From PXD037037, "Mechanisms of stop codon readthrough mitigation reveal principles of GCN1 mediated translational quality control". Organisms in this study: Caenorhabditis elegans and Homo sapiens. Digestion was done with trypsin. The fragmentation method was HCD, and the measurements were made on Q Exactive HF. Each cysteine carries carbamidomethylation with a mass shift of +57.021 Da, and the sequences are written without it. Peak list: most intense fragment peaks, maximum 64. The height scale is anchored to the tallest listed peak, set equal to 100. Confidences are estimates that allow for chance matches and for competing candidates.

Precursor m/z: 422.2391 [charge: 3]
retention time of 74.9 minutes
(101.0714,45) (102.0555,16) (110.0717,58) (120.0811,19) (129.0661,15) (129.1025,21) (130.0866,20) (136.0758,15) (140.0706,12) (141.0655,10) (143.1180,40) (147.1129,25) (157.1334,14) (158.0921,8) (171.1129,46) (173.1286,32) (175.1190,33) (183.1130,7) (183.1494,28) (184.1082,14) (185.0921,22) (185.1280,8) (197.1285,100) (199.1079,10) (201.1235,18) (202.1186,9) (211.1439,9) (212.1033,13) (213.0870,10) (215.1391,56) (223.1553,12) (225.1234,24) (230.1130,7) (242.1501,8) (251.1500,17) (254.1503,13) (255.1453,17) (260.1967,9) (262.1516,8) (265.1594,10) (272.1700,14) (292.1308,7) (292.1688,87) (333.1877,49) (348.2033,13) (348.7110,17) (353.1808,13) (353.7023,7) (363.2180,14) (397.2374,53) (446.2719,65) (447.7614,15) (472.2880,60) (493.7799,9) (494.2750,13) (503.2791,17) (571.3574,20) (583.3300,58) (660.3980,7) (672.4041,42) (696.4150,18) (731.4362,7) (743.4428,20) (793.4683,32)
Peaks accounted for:
* 175.1190 = y_1
* 262.1516 = y_2
* 333.1877 = y_3
* 446.2719 = y_4
* 583.3300 = y_5
* 292.1688 = y_5^2
* 696.4150 = y_6
* 348.7110 = y_6^2
* 793.4683 = y_7
* 397.2374 = y_7^2
* 447.7614 = y_8^2
* 158.0921 = y_1-17
* 503.2791 = y_9-17^2
* 225.1234 = b_2-18
* 353.1808 = b_3-18
* 102.0555 = a_1
* 215.1391 = a_2
* 157.1334 = IA-28 internal
* 171.1129 = TP-28 internal
* 183.1494 = PL-28 internal
* 185.1280 = IA internal
* 199.1079 = TP internal
* 202.1186 = QT-28 internal
* 211.1439 = PL internal
* 212.1033 = QT-18 internal
* 223.1553 = LH-28 internal
* 230.1130 = QT internal
* 242.1501 = LQ internal
* 251.1500 = LH internal
* 348.2033 = PLH internal
* 101.0714 = imm Q
* 110.0717 = imm H
Peptide matches: {"ELQTPLHIASR": "99%"}
Mods: none
Precursor mass error: +1.5 ppm
Intensity explained: 57%
Backbone bonds with an ion: 8 of 10
Observed mass: 1263.695 Da
Residues whose order the peaks leave open: E1-Q3